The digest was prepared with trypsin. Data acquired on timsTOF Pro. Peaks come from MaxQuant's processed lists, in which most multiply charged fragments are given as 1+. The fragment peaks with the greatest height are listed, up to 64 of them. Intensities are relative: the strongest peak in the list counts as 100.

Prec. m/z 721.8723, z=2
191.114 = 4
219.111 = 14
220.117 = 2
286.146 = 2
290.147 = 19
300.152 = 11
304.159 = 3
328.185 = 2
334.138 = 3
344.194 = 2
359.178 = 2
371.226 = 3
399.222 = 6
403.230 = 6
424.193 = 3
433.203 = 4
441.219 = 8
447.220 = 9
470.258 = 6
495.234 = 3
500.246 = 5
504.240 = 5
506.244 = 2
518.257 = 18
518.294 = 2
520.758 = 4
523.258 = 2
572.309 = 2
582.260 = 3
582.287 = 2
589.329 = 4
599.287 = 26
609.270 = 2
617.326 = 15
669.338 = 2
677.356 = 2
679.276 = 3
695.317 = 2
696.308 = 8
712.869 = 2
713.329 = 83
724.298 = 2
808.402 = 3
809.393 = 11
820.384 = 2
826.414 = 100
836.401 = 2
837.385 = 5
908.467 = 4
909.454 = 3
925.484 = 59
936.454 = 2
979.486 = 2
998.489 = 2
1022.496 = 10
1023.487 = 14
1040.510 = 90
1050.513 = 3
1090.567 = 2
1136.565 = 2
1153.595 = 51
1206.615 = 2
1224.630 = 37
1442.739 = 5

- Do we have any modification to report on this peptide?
  No reportable modification.

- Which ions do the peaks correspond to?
  y(2) +ER = 304.159, y(3) +H = 441.219, y(5) +SA = 599.287, y(6) +N = 713.329, y(7) +I = 826.414, y(8) +V = 925.484, y(9) +D = 1040.510, y(9)++ = 520.758, y(10) +L = 1153.595, y(11) +A = 1224.630, b(2) +AF = 219.111, b(3) +A = 290.147, b(4) +L = 403.230, b(5) +D = 518.257, b(6) +V = 617.326, y(2)-H2O = 286.146, y(3)-NH3 = 424.193, y(4)-NH3 = 495.234, y(5)-NH3 = 582.260, y(6)-H2O = 695.317, y(6)-NH3 = 696.308, y(7)-H2O = 808.402, y(7)-NH3 = 809.393, y(8)-NH3 = 908.467, y(9)-H2O = 1022.496, y(9)-NH3 = 1023.487, y(10)-NH3 = 1136.565, y(11)-H2O = 1206.615, y(12)-H2O++ = 677.356, b(5)-H2O = 500.246, a(2) = 191.114, a(6) = 589.329, prec-H2O++ = 712.869, prec = 1442.739, internal-ALD = 300.152, internal-LDV = 328.185, internal-ALDV = 399.222, internal-FALD = 447.220, b(2) isotope = 220.117

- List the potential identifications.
  AFALDVINSAHER - firm, 99%

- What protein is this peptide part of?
  Inorganic pyrophosphatase 2, mitochondrial (Ppa2, Q91VM9), residues 257 to 269.

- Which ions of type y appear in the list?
  y2, y3, y5, y6, y7, y8, y9, y10 and y11.